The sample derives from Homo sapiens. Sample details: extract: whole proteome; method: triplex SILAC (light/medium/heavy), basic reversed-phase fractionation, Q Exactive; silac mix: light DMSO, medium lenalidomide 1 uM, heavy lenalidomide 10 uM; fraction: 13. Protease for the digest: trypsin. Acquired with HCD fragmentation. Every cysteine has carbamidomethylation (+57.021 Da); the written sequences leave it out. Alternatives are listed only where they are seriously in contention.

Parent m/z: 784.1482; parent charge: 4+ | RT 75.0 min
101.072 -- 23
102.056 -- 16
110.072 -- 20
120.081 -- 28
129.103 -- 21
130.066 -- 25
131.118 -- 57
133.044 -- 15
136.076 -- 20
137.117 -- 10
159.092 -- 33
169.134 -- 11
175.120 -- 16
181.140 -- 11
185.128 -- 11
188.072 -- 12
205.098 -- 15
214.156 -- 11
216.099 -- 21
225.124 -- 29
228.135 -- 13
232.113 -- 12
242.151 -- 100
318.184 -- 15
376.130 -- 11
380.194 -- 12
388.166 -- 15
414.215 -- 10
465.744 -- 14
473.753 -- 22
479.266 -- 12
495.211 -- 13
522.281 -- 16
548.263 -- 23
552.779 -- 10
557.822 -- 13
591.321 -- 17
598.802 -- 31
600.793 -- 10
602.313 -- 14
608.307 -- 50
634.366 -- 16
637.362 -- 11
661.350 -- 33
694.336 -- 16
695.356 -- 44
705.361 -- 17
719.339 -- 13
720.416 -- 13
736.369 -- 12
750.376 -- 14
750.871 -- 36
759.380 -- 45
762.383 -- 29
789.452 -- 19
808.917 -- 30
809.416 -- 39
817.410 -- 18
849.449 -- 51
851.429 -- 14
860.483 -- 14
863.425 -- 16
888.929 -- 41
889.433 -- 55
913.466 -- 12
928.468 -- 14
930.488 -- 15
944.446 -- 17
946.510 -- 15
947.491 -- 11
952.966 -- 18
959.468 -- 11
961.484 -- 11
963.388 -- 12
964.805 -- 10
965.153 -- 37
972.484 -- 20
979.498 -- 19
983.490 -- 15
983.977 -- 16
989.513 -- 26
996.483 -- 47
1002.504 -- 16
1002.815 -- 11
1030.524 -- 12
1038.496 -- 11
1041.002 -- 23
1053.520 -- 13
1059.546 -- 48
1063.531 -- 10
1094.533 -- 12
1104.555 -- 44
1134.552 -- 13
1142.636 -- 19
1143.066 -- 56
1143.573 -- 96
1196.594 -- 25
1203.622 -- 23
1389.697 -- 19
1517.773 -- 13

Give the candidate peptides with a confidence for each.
{"LQLDLHEPPVSQCVQWVDEAKLNQMR": 0.99}

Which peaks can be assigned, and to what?
ion	m/z
immonium Q	101.072
immonium E	102.056
immonium H	110.072
immonium C(cam)	133.044
immonium W	159.092
y1	175.120
a2	214.156
internal SQ	216.099
b2-NH3	225.124
internal VQ	228.135
b2	242.151
internal SQC	376.130
internal LHE	380.194
internal QCV	388.166
internal VQW	414.215
b8 2+	473.753
internal LDLH	479.266
b9 2+	522.281
y4	548.263
y9 2+	552.779
y10 2+	602.313
y5	661.350
y11 2+	695.356
b6	720.416
b13-H2O 2+	750.376
b13-NH3 2+	750.871
b13 2+	759.380
y19 3+	762.383
y6	789.452
b14 2+	808.917
b14 2+ 13C	809.416
b7	849.449
y7	860.483
y14 2+	888.929
y14 2+ 13C	889.433
y15-NH3 2+	944.446
b8	946.510
y15 2+	952.966
y24 3+	964.805
y8-NH3	972.484
y8	989.513
y16 2+	996.483
y18 2+	1094.533
y9	1104.555
y19-NH3 2+	1134.552
b10	1142.636
y19 2+	1143.066
y19 2+ 13C	1143.573
y10	1203.622
y11	1389.697
y12	1517.773

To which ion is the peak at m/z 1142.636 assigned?
Peak m/z 1142.636 -> b10: the first 10 residues (LQLDLHEPPV), charge 1+.

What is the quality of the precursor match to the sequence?
The calculated m/z is 784.1444, so the error is +4.9 ppm.

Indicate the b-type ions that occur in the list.
b2, b6, b7, b8, b9, b10, b13 and b14.